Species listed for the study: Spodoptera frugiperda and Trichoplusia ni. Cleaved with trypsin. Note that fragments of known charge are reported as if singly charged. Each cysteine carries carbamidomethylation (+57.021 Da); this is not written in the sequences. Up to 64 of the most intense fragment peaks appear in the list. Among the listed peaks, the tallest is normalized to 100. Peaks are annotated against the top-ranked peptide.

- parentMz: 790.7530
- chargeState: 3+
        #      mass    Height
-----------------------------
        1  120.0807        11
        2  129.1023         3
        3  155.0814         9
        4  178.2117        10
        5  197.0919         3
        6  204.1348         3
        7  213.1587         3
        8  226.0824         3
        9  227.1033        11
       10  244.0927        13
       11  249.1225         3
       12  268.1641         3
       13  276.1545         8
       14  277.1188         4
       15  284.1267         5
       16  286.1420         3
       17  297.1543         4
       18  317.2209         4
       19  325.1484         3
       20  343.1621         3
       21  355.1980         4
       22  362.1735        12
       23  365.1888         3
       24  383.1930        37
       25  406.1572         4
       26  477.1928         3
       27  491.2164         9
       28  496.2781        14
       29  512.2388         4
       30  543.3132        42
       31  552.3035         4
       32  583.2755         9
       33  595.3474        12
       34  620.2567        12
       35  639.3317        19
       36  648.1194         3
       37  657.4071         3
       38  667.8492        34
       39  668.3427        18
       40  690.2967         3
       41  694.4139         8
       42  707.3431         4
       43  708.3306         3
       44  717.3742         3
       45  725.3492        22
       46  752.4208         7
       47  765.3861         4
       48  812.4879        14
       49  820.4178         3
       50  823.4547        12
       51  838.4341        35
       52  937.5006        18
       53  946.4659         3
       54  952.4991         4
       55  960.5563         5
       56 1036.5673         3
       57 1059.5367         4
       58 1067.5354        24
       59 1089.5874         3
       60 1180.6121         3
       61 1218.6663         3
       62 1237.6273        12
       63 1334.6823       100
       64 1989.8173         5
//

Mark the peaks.
276.1545 = y2 +EK | 552.3035 = y4 +YI | 639.3317 = y5 +S | 752.4208 = y6 +I | 823.4547 = y7 +A | 952.4991 = y8 +E | 1067.5354 = y9 +D | 1180.6121 = y10 +L | 1237.6273 = y11 +G | 1334.6823 = y12 +P | 667.8492 = y12++ | 717.3742 = y13++ +V | 244.0927 = b2 +EN | 343.1621 = b3 +V | 725.3492 = b7 | 838.4341 = b8 +I | 937.5006 = b9 +V | 1036.5673 = b10 +V | 129.1023 = y1-H2O | 226.0824 = b2-H2O | 325.1484 = b3-H2O | 707.3431 = b7-H2O | 708.3306 = b7-NH3 | 820.4178 = b8-H2O | 155.0814 = internal PG | 213.1587 = internal VI | 227.1033 = internal PE | 268.1641 = internal PGL | 284.1267 = internal PEG | 286.1420 = internal EGV | 383.1930 = internal VPEG | 496.2781 = internal PEGVI | 512.2388 = internal PGLDE | 583.2755 = internal PGLDEA | 595.3474 = internal PEGVIV

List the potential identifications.
ENVPEGVIVVPGLDEAISYIEK
Reliability: secure, 99%

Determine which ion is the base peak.
What appears at m/z 1334.6823 is y12, namely the last 12 residues (PGLDEAISYIEK), charge 1+.

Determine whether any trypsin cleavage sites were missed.
Zero.

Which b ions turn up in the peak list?
b2, b3, b7, b8, b9 and b10.

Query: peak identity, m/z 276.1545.
Assignment for m/z 276.1545: y2, i.e. the last 2 residues (EK), charge 1+.